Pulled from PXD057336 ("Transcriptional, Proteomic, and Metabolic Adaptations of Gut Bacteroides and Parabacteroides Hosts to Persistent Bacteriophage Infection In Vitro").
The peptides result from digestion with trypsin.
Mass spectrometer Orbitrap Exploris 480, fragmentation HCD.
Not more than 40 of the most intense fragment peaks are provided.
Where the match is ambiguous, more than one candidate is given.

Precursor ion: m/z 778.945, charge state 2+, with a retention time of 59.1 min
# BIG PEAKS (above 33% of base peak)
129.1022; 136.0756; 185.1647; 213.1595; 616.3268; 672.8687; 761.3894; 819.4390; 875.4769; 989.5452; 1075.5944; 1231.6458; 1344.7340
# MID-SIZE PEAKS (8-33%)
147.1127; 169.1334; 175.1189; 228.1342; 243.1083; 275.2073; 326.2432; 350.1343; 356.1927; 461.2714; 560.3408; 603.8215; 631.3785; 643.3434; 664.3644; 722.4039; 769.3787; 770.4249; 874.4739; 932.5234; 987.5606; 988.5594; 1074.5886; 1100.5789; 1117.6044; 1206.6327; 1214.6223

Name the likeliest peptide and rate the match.
1) IVINQGLGMAVADKK, 99%

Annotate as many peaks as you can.
147.1127 y1 | 275.2073 y2 | 461.2714 y4 | 560.3408 y5 | 631.3785 y6 | 819.4390 y8 | 932.5234 y9 | 989.5452 y10 | 1117.6044 y11 | 1231.6458 y12 | 616.3268 y12++ | 1344.7340 y13 | 672.8687 y13++ | 722.4039 y14++ | 213.1595 b2 | 326.2432 b3 | 129.1022 y1-H2O | 1100.5789 y11-NH3 | 1214.6223 y12-NH3 | 185.1647 a2 | 770.4249 prec-NH3++ | 228.1342 IN internal | 243.1083 NQ internal | 356.1927 INQ internal
Likely also present: EGYMSLLNTDQKR, charge 2, m/z 777.88; its peaks: 175.1189 y1 | 350.1343 b3 | 761.3894 y6 | 874.4739 y7 | 987.5606 y8 | 1074.5886 y9